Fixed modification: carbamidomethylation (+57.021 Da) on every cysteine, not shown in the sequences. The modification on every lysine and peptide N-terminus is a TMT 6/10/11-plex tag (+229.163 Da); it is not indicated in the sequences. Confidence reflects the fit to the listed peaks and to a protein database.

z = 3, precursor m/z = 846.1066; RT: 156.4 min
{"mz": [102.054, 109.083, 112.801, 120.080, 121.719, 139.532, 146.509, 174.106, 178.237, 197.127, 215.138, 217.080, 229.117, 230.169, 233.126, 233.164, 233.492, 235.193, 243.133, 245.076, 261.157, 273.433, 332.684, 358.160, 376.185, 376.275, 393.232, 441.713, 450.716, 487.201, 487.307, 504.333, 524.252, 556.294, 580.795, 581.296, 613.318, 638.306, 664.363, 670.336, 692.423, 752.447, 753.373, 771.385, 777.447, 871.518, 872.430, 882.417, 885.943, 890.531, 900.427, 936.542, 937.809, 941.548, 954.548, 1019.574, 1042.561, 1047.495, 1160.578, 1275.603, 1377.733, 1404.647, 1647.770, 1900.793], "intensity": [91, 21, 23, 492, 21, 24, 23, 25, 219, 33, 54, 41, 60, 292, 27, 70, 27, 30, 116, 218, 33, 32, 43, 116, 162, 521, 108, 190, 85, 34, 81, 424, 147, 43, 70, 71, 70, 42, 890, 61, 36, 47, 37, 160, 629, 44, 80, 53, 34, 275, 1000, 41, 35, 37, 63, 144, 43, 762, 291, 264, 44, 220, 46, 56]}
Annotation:
- 102.054: E immonium
- 120.080: F immonium
- 215.138: internal-EL-CO
- 217.080: internal-DE-CO
- 229.117: internal-ID
- 230.169: tag ion
- 233.164: internal-FI-CO
- 243.133: internal-EL
- 245.076: internal-DE
- 261.157: internal-FI
- 332.684: y3²⁺
- 358.160: internal-IDE
- 376.185: internal-FID
- 376.275: y1
- 393.232: b1
- 487.201: internal-DELE
- 487.307: y2-NH3
- 504.333: y2
- 556.294: b2
- 613.318: b3
- 664.363: y3
- 670.336: b4
- 753.373: b5-H2O
- 771.385: b5
- 777.447: y4
- 872.430: a6
- 882.417: b6-H2O
- 890.531: y5
- 900.427: b6
- 1019.574: y6
- 1047.495: b7
- 1160.578: b8
- 1275.603: b9
- 1404.647: b10
Call: YYGGTEFIDELEILCQK - 0.99
Elemental formula: C110[13C]8H180N22[15N]2O35S
Matched intensity: 83%
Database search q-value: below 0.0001
Protein match: Serine hydroxymethyltransferase (SHMT1, A0ABI7XTY9)
Position in protein: 82-98
Precursor neutral mass: 2535.298 Da

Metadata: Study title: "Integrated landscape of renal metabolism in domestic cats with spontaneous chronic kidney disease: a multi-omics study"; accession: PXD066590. Taxon: Felis catus. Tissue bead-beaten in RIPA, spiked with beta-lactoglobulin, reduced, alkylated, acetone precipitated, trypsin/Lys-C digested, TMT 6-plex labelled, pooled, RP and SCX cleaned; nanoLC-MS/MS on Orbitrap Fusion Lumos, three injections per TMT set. The sample: material: kidney cortex. Digestion was done with trypsin. Source instrument: Orbitrap Fusion Lumos.